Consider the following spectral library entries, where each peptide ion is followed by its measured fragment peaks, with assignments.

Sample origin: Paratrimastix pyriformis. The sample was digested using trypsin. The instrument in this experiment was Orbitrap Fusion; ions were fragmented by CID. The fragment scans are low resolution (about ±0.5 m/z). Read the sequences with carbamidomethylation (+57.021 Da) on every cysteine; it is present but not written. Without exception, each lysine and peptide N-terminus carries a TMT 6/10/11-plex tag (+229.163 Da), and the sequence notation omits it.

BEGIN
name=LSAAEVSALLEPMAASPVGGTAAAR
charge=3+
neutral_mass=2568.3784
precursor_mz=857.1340
Peak m/z|int|Ion
300.09|10.0|
371.24|12.4|y4-NH3
388.22|6.9|y4
435.43|13.4|
458.18|7.7|
470.93|48.8|
473.30|7.0|a3
479.88|17.2|
489.12|8.4|y5
514.21|6.8|
536.51|81.3|
592.73|40.5|
593.38|38.9|
603.38|20.4|y7
604.38|8.4|y7 iso1
613.08|7.5|
619.99|14.9|y14-H2O²⁺
628.93|84.2|y14²⁺
657.55|68.1|
694.05|8.6|
701.33|11.2|b5
706.05|8.7|b12²⁺
749.96|7.6|y16²⁺
771.43|6.7|b13²⁺
781.37|7.0|y9-H2O
792.07|9.6|
798.13|6.8|
799.47|81.2|y9
800.49|48.9|
801.50|10.7|
807.20|42.5|b14²⁺
825.24|6.9|
836.29|7.2|
842.74|70.7|b15²⁺
844.08|12.1|
845.80|20.7|
869.33|10.1|
886.34|100.0|y10 or b16²⁺
887.34|23.8|
887.99|20.2|
940.96|6.7|
957.52|24.2|y11
958.61|41.4|b8
959.60|9.6|b8 iso1
984.38|16.3|b18²⁺
1011.70|7.0|y12-NH3
1028.42|15.4|y12
1071.70|31.1|b9
1072.75|14.2|b9 iso1
1091.97|10.0|b21²⁺
1118.47|11.4|
1163.27|7.7|
1184.83|30.4|b10
1185.82|12.9|b10 iso1
1198.87|9.2|
1238.76|13.8|
1239.77|11.1|
1256.80|62.3|y14
1257.80|52.9|y14 iso1
1313.89|70.8|b11
1314.92|71.1|b11 iso1
1315.69|7.9|
1385.82|8.5|y15
1386.79|7.6|y15 iso1
END
Chance of being right: 0.99

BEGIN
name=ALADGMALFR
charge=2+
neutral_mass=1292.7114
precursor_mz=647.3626
Peak m/z|int|Ion
190.19|1.9|
230.20|8.6|
273.30|5.0|a1
301.28|12.7|b1
305.22|5.1|y2-NH3
322.27|1.5|y2
376.35|3.9|
386.26|3.8|a2
394.82|1.5|
414.36|11.8|b2
418.30|3.1|y3-NH3
430.26|2.9|
435.28|1.8|
457.39|1.1|
475.32|1.7|
485.38|8.2|b3
486.68|1.4|
489.37|1.5|
502.33|1.4|
503.42|1.3|
506.35|2.2|y4
528.36|1.3|
594.50|1.1|
599.19|1.6|
600.34|91.1|b4
601.59|4.9|
603.38|2.3|
625.52|1.0|
626.35|3.2|
629.39|1.4|
635.73|3.2|
637.47|1.7|
638.39|11.2|parent-H2O²⁺
657.37|7.0|b5
661.19|3.2|
676.33|1.3|
677.34|1.1|
694.38|100.0|y6
695.59|4.8|
725.45|4.2|
760.48|2.1|a6
774.18|1.0|
774.88|5.6|
788.45|9.9|b6
809.51|9.1|y7
858.78|2.2|
859.56|24.4|b7
880.54|16.9|y8
944.57|1.1|
972.60|19.4|b8
973.96|1.1|
993.71|19.5|y9
1064.76|9.0|
1091.66|1.5|
1119.68|9.3|b9
1121.58|1.8|
1135.68|4.3|
1136.67|4.5|
1137.69|6.6|
1138.66|15.5|
1139.64|15.3|
1140.55|2.1|
END
Chance of being right: 0.99